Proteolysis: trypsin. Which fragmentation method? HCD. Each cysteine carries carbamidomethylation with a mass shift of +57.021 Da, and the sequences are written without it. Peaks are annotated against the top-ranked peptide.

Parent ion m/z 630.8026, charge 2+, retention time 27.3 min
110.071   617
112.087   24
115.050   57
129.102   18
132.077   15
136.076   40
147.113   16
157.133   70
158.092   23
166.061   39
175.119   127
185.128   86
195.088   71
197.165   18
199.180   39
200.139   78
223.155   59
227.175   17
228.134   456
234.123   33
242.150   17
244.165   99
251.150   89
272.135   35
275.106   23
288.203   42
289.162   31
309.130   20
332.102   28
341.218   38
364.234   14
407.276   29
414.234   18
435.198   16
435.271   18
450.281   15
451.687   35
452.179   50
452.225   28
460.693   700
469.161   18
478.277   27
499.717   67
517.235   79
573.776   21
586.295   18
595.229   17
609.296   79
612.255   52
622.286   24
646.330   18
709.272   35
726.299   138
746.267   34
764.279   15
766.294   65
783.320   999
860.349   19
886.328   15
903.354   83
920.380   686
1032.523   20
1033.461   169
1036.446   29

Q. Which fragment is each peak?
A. 783.320 y(6) | 460.693 y(7)++ | 920.380 y(7) | 110.071 imm. H | 228.134 b(2) | 1033.461 y(8) | 726.299 y(5) | 175.119 y(1) | 251.150 int. LH | 903.354 y(7)-NH3 | 517.235 y(8)++ | 200.139 a(2) | 195.088 int. HG | 766.294 y(6)-NH3 | 223.155 int. LH-CO | 115.050 b(1) | 612.255 y(4) | 452.179 y(7)-NH3++ | 136.076 imm. Y | 199.180 int. LL-CO | 341.218 b(3) | 272.135 y(2)-NH3 | 709.272 y(5)-NH3 | 289.162 y(2) | 332.102 int. GNC | 452.225 y(3) | 478.277 b(4) | 622.286 precursor-NH3++ | 112.087 imm. R-NH3 | 158.092 y(1)-NH3 | 573.776 y(9)++ | 309.130 int. HGN | 469.161 int. HGNC | 595.229 y(4)-NH3 | 227.175 int. LL | 435.198 y(3)-NH3 | 450.281 a(4) | 364.234 int. LLH

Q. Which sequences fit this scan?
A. {"[+43.0058]-ALLHGNCYNR": "confident, 99%"}

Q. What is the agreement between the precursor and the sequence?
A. The calculated value is m/z 630.7987, and the resulting error is +6.1 ppm.

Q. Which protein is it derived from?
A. Carnitine O-palmitoyltransferase 1, muscle isoform (CPT1B, Q92523), residues 442 to 451.